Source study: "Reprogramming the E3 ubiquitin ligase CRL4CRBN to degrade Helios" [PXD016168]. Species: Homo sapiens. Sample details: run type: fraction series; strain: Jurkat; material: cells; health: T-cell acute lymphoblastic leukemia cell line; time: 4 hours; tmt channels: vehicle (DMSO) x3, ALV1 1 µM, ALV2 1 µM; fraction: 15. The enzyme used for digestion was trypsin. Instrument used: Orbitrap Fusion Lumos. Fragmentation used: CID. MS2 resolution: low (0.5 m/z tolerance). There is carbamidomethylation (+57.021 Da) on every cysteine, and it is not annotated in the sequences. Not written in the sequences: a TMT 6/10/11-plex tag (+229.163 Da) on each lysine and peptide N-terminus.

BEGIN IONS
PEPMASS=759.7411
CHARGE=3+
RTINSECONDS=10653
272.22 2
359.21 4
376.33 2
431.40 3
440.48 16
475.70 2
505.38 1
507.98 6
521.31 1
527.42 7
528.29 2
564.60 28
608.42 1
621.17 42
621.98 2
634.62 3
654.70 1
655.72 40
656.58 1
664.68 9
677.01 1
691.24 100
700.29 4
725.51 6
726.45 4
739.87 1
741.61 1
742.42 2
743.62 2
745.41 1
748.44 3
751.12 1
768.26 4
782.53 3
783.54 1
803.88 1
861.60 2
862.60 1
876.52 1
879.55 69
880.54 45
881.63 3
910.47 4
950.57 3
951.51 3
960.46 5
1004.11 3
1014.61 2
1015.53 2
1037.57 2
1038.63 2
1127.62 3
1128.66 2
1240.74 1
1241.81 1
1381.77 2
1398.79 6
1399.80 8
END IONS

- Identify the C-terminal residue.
  The residue is arginine (R).

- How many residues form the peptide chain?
  20 residues long.

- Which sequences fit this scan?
  - GPEDSWLLLSAPGPTPASPR | 99%

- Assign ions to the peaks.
  359.21: y3 | 440.48: y9(2+) | 527.42: y5 | 528.29: y5 13C | 564.60: b8(2+) | 621.17: b9(2+) | 655.72: b10-H2O(2+) | 664.68: b10(2+) | 691.24: b11-H2O(2+) | 725.51: y7 | 748.44: b12(2+) | 782.53: y8 | 783.54: y8 13C | 879.55: y9 | 880.54: y9 13C | 950.57: y10 | 1014.61: b7 | 1037.57: y11 | 1127.62: b8 | 1128.66: b8 13C | 1240.74: b9 | 1241.81: b9 13C | 1398.79: b11

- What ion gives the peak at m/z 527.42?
  Peak at m/z 527.42, assigned y5: the last 5 residues (PASPR), charge 1+.

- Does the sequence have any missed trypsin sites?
  No missed cleavages.

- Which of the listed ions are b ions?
  b7, b8, b9, b10, b11 and b12.